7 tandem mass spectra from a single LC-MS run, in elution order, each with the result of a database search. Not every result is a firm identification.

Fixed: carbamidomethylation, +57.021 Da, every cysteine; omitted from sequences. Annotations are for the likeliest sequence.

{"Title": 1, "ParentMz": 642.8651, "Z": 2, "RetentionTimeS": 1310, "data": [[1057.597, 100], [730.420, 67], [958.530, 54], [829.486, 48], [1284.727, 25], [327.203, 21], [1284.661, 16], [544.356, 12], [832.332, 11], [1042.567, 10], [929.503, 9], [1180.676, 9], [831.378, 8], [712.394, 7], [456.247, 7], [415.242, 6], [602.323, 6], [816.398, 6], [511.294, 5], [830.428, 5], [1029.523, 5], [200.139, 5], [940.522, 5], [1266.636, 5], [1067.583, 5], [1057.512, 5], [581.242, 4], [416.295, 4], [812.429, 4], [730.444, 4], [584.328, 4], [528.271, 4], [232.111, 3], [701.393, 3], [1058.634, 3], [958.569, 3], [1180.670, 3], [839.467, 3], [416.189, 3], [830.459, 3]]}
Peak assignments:
416.295: y3
544.356: y4
730.420: y6
829.486: y7
415.242: y7++
958.530: y8
1057.597: y9
327.203: b3
456.247: b4
940.522: y8-H2O
200.139: a2
1284.727: parent
Possible identities: {"NIVEVGEQIRK": "99%"}
Modified residues: none | Elemental formula: C55H97N17O18 | Error: -3.2 ppm | Protein: Ketol-acid reductoisomerase (NADP(+)) (ilvC, P58256)

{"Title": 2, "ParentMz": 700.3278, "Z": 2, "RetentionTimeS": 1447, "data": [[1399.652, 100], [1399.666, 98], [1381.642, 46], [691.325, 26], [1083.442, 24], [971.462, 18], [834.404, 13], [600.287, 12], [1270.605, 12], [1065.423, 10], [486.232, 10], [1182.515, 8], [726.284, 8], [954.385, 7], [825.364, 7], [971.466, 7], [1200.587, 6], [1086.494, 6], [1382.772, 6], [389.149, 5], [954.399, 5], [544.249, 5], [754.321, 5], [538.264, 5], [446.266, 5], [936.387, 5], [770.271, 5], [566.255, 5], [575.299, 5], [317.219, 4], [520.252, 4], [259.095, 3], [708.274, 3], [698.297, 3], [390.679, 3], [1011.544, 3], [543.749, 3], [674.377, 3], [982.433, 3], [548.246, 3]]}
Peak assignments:
317.219: y3
446.266: y4
575.299: y5
674.377: y6
834.404: y7
971.462: y8
486.232: y8++
1086.494: y9
543.749: y9++
600.287: y10++
1270.605: y11
566.255: b5
726.284: b6
825.364: b7
954.399: b8
1083.442: b9
1182.515: b10
548.246: b5-H2O
708.274: b6-H2O
936.387: b8-H2O
1065.423: b9-H2O
538.264: a5
698.297: a6
691.325: parent-H2O++
1399.652: parent
389.149: internal CVE
Possible identities: {"EALDHCVEEVAK": "99%"}
Modified residues: only the fixed ones | Elemental formula: C58H94N16O22S | Error: -2.8 ppm | Protein: 2,3-bisphosphoglycerate-independent phosphoglycerate mutase (gpmI, Q8XDE9)

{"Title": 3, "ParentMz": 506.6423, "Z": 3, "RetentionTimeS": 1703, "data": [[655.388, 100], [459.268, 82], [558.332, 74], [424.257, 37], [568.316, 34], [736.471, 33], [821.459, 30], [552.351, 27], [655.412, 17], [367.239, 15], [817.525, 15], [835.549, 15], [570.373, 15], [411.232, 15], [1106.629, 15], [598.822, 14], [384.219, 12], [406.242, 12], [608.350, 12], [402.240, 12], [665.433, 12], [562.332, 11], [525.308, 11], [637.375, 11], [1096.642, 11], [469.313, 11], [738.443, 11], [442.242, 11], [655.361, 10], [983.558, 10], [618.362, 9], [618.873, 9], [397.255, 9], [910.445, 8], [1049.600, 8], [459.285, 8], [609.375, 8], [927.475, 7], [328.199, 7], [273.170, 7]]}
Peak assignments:
402.240: y4
459.268: y5
558.332: y6
655.388: y7
328.199: y7++
1049.600: y11
525.308: y11++
1106.629: y12
469.313: b5
442.242: y5-NH3
821.459: y9-H2O
411.232: y9-H2O++
Possible identities: {"VAIKGPLT[Dehydrated]TPVGGGIR": "20%", "VAIKGPLTT[Dehydrated]PVGGGIR": "20%"}

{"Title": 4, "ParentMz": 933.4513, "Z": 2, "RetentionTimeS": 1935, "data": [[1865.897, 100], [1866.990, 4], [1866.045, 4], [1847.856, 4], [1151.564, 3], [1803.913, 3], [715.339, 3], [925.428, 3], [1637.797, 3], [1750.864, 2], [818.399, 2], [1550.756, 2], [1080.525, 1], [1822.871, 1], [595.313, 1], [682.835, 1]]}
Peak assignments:
595.313: y4
1080.525: y9
1151.564: y10
682.835: y12++
1550.756: y13
1637.797: y14
1750.864: y15
715.339: b6
1865.897: parent
Possible identities: {"DISWNVAGEEAVREYK": "90%"}
Modified residues: none | Elemental formula: C82H124N22O28 | Error: -4.0 ppm | Protein: Small ribosomal subunit protein bS1 (rpsA, P0AG69)

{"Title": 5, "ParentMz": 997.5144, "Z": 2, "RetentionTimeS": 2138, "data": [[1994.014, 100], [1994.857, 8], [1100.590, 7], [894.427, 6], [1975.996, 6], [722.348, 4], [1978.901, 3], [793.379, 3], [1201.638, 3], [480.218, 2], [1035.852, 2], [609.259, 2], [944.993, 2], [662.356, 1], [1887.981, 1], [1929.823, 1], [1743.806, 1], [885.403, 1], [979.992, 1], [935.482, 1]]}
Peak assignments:
1100.590: y10
1201.638: y11
480.218: b5
609.259: b6
722.348: b7
793.379: b8
894.427: b9
1994.014: parent
Possible identities: {"GHVADELATPSSAILDIER": "90%"}
Modified residues: none | Elemental formula: C85H140N24O31 | Error: +1.3 ppm | Protein: Aspartate-semialdehyde dehydrogenase (asd, P0A9R0)

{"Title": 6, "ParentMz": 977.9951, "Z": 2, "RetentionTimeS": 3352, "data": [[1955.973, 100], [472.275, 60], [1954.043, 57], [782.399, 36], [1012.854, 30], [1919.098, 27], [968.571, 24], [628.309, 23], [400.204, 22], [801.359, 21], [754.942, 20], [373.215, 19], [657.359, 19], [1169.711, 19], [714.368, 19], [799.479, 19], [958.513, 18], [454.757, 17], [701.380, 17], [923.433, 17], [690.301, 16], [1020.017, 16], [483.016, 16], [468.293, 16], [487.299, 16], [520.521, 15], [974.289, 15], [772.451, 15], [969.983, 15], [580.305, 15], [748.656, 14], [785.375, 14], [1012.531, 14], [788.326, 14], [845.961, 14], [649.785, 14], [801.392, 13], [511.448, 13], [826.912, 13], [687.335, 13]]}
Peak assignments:
472.275: y4
400.204: b3
628.309: b5
Possible identities: {"WNVLDELDQAWLPVEK": "50%"}

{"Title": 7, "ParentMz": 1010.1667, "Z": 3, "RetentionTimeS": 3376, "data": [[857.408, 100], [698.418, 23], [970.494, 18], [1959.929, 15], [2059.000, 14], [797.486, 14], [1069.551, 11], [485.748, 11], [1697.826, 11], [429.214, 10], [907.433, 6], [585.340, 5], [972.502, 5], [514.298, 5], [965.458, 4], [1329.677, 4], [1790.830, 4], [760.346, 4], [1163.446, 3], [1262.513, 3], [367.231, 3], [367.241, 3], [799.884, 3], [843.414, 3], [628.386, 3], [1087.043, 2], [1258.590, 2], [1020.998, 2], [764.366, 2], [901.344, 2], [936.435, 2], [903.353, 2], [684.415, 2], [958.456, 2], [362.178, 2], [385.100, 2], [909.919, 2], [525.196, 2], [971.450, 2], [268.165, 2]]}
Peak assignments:
760.346: y7
857.408: y8
429.214: y8++
970.494: y9
485.748: y9++
1069.551: y10
268.165: b3
367.231: b4
514.298: b5
585.340: b6
698.418: b7
797.486: b8
1329.677: b13
1697.826: b17
1959.929: b19
2059.000: b20
Possible identities: {"GIPVFAIVDTNSDPDGVDFVIPGNDDAIR": "90%"}
Modified residues: none | Elemental formula: C134H206N34O46 | Error: -1.4 ppm | Protein: Small ribosomal subunit protein uS2 (rpsB, P0A7V2)

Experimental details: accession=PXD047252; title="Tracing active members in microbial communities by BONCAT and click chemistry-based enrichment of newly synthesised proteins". Organisms in this study: Saccharomyces cerevisiae and Escherichia coli str. K-12 substr. W3110. The study develops a workflow to enrich newly synthesised proteins labelled by BONCAT (azidohomoalanine) using click chemistry and streptavidin affinity capture for metaproteomics. It was tested on a mixture of AHA-labelled E. coli shifted from glucose to lactose and unlabelled yeast. It was then applied to a laboratory biogas reactor community shifted from glucose to ethanol. Conditions of this sample: extract: newly synthesised protein eluate (amino acid-blocked streptavidin beads). The digest was prepared with trypsin. Tandem mass spectra were obtained on Bruker Daltonics timsTOF series.